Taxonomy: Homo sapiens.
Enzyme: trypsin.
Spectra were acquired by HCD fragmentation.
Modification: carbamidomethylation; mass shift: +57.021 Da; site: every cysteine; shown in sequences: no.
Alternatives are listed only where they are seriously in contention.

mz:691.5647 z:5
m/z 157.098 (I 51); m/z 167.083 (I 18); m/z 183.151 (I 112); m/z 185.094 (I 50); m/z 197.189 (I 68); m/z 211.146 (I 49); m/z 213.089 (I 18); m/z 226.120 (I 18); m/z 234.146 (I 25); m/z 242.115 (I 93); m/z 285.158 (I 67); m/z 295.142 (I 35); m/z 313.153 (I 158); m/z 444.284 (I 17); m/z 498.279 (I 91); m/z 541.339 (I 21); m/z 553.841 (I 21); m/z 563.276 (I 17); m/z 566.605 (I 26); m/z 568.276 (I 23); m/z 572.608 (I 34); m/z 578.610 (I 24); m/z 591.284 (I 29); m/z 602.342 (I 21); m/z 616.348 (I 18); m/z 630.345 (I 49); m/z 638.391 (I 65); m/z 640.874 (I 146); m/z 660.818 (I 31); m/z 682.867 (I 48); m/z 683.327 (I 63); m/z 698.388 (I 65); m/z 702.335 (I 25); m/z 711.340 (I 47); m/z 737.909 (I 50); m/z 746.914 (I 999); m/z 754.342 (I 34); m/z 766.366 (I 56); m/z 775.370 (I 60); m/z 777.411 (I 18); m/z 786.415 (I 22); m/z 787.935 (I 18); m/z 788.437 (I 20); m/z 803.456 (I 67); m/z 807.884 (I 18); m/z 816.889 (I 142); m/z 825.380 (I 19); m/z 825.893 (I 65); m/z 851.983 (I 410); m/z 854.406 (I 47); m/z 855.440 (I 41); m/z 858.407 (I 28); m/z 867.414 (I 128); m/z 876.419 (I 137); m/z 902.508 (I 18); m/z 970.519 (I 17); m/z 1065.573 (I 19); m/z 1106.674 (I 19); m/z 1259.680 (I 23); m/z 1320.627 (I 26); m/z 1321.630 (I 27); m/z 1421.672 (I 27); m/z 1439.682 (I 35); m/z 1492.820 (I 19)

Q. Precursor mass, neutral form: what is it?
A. That works out to 3452.787 Da: (m/z − 1.00728) × 5.

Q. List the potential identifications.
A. SPGAPSAGEAEARPSPSTTPLPDSSPSRKPPPISK
Probability correct: 98%

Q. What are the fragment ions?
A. 157.10 is a2, 167.08 is b2-H2O, 183.15 is internal PL-CO, 185.09 is b2, 211.15 is internal PL, 213.09 is internal PD, 226.12 is internal PGA, 234.15 is y2, 242.12 is b3, 285.16 is a4, 295.14 is b4-H2O, 313.15 is b4, 444.28 is y4, 498.28 is y14^3, 541.34 is y5, 553.84 is y10^2, 568.28 is b7, 591.28 is b13^2, 638.39 is y6, 640.87 is y12^2, 683.33 is b15^2, 698.39 is y13^2, 737.91 is y14-H2O^2, 746.91 is y14^2, 754.34 is b9, 766.37 is b17-H2O^2, 775.37 is b17^2, 803.46 is y15^2, 816.89 is b18-H2O^2, 825.38 is b10, 825.89 is b18^2, 851.98 is y16^2, 867.41 is b19-H2O^2, 876.42 is b19^2, 902.51 is y17^2, 1106.67 is y10, 1492.82 is y14

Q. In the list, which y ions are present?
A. y2, y4, y5, y6, y10, y12, y13, y14, y15, y16 and y17.